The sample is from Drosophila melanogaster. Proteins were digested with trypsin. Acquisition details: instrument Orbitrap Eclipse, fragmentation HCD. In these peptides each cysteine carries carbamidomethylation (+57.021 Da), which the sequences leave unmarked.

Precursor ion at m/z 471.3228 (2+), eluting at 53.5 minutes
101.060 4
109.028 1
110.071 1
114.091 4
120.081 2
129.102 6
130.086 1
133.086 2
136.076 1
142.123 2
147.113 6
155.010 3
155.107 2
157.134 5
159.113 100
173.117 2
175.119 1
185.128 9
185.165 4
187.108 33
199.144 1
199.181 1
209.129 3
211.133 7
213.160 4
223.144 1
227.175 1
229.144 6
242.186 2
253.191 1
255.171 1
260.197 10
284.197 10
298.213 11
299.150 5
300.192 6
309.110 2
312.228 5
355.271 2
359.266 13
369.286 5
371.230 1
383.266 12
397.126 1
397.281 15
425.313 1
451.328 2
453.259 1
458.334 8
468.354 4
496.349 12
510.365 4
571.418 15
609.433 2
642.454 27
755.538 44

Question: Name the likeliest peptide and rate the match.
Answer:
1. SVLALVVLK (prob. 0.99)

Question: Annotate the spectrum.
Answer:
a2: 159.113
y7: 755.538
b2: 187.108
y6: 642.454
int. VLAL: 397.281
y5: 571.418
y3: 359.266
int. ALVV: 383.266
int. LAL: 298.213
y2: 260.197
int. VLA: 284.197
int. LA: 185.128
y4: 458.334
y1-H2O: 129.102
b3: 300.192
y1: 147.113
int. LA-CO: 157.134
int. LVV: 312.228
int. VL: 213.160
int. VL-CO: 185.165
y2-H2O: 242.186
int. VV: 199.144
int. LVVL: 425.313
y1-NH3: 130.086
b4: 371.230

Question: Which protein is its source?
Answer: Small ribosomal subunit protein eS6 (RpS6, P29327), residues 107 to 115 (shared; other genes: 1).

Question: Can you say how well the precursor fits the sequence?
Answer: Compared with the calculated m/z (471.3233), the error amounts to -1.1 ppm.

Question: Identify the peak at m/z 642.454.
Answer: The peak at m/z 642.454 is assigned to y6, which represents the last 6 residues (ALVVLK), charge 1+.

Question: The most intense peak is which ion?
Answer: mz=159.113; ion=a2; description=the first 2 residues (SV), charge 1+, minus CO